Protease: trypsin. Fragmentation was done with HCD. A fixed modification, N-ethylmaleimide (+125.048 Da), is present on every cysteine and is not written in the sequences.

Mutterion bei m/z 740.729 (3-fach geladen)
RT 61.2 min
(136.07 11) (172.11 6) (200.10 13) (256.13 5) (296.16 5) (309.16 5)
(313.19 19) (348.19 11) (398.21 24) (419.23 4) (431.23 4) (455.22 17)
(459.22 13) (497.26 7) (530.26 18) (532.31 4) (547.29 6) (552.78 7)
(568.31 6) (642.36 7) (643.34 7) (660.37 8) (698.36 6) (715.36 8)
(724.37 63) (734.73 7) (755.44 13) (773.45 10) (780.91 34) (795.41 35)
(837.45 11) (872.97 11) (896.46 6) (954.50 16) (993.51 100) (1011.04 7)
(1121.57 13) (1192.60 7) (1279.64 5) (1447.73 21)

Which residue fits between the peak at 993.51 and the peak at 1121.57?
Delta = 128.06; match: glutamine (Q) (residue mass 128.06).

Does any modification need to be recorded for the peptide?
No reportable modification.

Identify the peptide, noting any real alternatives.
QALYAILPASAQPTPPHTSTR, 0.99

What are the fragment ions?
136.07 is imm Y, 172.11 is a2, 200.10 is b2, 256.13 is int. PAS, 296.16 is b3-NH3, 313.19 is b3, 348.19 is int. ALY, 398.21 is y7^2+, 419.23 is int. ALYA, 455.22 is int. PASAQ, 459.22 is b4-NH3, 497.26 is y9^2+, 530.26 is b5-NH3, 547.29 is b5, 552.78 is y10-NH3^2+, 642.36 is b6-H2O, 643.34 is b6-NH3, 660.37 is b6, 698.36 is y6, 715.36 is y14-H2O^2+, 724.37 is y14^2+, 734.73 is precursor-H2O^3+, 755.44 is b7-H2O, 773.45 is b7, 780.91 is y15^2+, 795.41 is y7, 837.45 is y16^2+, 872.97 is y17^2+, 896.46 is y8, 954.50 is y18^2+, 993.51 is y9, 1011.04 is y19^2+, 1121.57 is y10, 1192.60 is y11, 1279.64 is y12, 1447.73 is y14

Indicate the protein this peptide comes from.
RHTO0S11e04830g1_1 (RHTO0S_11e04830g, A0A061B798, Rhodotorula toruloides), residues 9 to 29; number of other genes with the same peptide: 2.